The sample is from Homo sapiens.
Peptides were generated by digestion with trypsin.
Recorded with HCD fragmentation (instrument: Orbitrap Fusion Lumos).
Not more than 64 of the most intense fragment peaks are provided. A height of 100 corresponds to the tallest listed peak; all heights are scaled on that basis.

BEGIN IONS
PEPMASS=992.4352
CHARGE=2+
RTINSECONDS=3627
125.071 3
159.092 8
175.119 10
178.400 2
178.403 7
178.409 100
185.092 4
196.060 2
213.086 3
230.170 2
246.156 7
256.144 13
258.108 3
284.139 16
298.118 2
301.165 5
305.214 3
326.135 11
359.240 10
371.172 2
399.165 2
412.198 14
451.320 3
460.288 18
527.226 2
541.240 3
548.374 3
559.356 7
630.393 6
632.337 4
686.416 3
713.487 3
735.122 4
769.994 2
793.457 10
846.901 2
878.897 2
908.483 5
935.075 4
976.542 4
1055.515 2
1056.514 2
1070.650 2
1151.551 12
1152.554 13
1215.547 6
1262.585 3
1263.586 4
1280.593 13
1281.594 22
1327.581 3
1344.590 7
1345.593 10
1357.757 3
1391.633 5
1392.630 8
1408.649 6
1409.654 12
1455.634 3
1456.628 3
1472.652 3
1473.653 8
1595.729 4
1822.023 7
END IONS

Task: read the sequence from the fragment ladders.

The precursor ion (m/z 992.4352, charge 2+) has a neutral mass of 1982.856 Da.

y series, reading in from the C-terminus, initial value water plus a proton (19.018):
y1 175.119: +156.101 = R
y2 246.156: +71.037 = A
y3 359.240: +113.084 = L/I
y4 460.288: +101.048 = T
y5 559.356: +99.068 = V
y6 630.393: +71.037 = A
y7 793.457: +163.064 = Y
y8 908.483: +115.026 = D
y9 1055.515: +147.032 = M(+15.99)
y10 1215.547: +160.032 = C(+57.02)
y11 1344.590: +129.043 = E
y12 1472.652: +128.062 = Q
The last y ion falls 511.21 short of MH+, which corresponds to an unresolved gap

Putting the steps together: (511.21 Da)QEC(cam)M(ox)DYAVTLAR. This is not a full sequence. Leu and Ile weigh the same, so both are written L.

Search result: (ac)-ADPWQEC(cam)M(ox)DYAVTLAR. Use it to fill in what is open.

511.21 Da is (ac)-ADPW, whose residues add up to 511.207.
The peptide's calculated mass is 1982.850 Da.

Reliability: 0.99
Peak assignments:
  159.092 immonium W
  175.119 y1
  246.156 y2
  326.135 b3
  359.240 y3
  399.165 int DPW
  412.198 int PWQ
  460.288 y4
  527.226 int DPWQ
  541.240 int PWQE
  559.356 y5
  630.393 y6
  793.457 y7
  908.483 y8
  1055.515 y9
  1056.514 y9 13C
  1151.551 y10-CH4SO
  1152.554 y10-CH4SO 13C
  1215.547 y10
  1280.593 y11-CH4SO
  1344.590 y11
  1345.593 y11 13C
  1408.649 y12-CH4SO
  1455.634 y12-NH3
  1456.628 y12-NH3 13C
  1472.652 y12